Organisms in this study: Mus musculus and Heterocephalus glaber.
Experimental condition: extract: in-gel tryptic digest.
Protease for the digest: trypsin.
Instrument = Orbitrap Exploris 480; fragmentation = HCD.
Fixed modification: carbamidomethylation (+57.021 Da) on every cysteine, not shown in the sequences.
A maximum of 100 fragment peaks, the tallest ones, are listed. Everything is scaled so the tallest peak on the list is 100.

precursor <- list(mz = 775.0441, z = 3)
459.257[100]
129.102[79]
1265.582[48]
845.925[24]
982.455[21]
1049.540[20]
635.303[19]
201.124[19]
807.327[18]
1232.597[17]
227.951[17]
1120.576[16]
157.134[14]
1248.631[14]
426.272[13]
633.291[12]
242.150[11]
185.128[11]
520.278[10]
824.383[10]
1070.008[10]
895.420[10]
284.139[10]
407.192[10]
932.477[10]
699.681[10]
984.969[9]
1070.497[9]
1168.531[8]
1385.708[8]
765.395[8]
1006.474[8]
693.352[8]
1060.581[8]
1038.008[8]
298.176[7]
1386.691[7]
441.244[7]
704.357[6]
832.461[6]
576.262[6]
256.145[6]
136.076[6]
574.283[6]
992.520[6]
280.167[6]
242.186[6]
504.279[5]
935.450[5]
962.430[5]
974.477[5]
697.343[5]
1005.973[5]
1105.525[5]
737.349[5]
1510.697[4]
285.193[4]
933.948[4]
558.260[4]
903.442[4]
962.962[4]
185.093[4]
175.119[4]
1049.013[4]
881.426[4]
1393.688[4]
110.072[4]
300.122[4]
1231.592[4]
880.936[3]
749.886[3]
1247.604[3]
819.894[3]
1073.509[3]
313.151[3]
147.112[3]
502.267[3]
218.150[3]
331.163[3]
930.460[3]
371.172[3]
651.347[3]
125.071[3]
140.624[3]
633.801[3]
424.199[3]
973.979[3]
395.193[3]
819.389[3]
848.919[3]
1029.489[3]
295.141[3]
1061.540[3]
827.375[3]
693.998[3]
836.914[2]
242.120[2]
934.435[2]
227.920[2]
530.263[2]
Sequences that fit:
1. LAGASYM[+15.9949]DIHQAGGGINFTVER (prob. 99%)
Mass error: +1.8 ppm
Share of listed intensity explained: 24%
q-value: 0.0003
Protein's organism: Heterocephalus glaber
Measured neutral mass: 2322.110 Da
Peak identities: Imm-H 110.072, Imm-Y 136.076, a2 157.134, y1 175.119, b2 185.128, b3 242.150, y4 504.279, y5 651.347, y13++ 693.352, y14++ 749.886, y6 765.395, b8-H2O 807.327, y16++ 880.936, y18-CH4SO++ 973.979, y18-CH4SO++ iso1 974.477, y9 992.520, y18++ 1005.973, y18++ iso1 1006.474, y20-CH4SO++ 1038.008, y10 1049.540, y20++ 1070.008, y21++ 1105.525, y11 1120.576, y12-NH3 1231.592, y12 1248.631, y13 1385.708
Probably mixed in: DIKYDPSLKPWSASYDPGSAK (3+), giving y1 147.112, y2 218.150, y5 459.257, b4 520.278, y6 574.283, b5 635.303, y7 737.349, b7 819.389, y8 824.383, y9 895.420, b8 932.477, y10 982.455, y11 1168.531, y12 1265.582